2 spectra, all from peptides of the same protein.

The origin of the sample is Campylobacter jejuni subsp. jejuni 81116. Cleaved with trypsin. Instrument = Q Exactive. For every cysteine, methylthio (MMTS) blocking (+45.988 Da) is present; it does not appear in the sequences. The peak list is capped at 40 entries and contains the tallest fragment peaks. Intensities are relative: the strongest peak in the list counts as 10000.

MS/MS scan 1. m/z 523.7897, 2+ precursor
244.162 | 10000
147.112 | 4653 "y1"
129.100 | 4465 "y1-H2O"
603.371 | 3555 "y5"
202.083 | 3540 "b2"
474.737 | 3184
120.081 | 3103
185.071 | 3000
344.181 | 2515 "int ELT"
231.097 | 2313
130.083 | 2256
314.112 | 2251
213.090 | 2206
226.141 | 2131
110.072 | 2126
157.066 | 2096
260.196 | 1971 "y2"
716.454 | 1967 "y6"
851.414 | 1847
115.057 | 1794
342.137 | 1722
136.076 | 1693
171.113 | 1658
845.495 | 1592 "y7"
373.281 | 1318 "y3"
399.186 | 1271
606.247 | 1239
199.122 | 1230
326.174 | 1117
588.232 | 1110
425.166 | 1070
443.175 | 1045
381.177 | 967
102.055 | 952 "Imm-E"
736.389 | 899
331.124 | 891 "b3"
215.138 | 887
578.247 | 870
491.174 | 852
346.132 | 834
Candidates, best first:
- SNELTELLK, probability 0.99

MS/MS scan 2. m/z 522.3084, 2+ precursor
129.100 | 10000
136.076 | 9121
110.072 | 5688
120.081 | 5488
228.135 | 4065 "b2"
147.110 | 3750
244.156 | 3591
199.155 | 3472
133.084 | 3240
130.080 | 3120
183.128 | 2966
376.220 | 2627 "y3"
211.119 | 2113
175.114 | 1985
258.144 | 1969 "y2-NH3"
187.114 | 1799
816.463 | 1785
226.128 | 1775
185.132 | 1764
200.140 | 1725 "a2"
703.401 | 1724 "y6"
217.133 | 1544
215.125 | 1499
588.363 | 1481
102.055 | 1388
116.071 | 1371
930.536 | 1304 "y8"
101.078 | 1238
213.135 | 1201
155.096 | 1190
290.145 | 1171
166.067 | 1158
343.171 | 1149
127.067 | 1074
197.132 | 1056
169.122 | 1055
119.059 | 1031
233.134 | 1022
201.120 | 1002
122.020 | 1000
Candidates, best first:
- INIDVITQK, probability 0.99

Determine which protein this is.
Pyruvate kinase (pyk, A0A3X8Y6M6).

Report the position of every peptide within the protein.
INIDVITQK (168-176), SNELTELLK (427-435).

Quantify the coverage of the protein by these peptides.
4% of the sequence (18 out of 483 residues).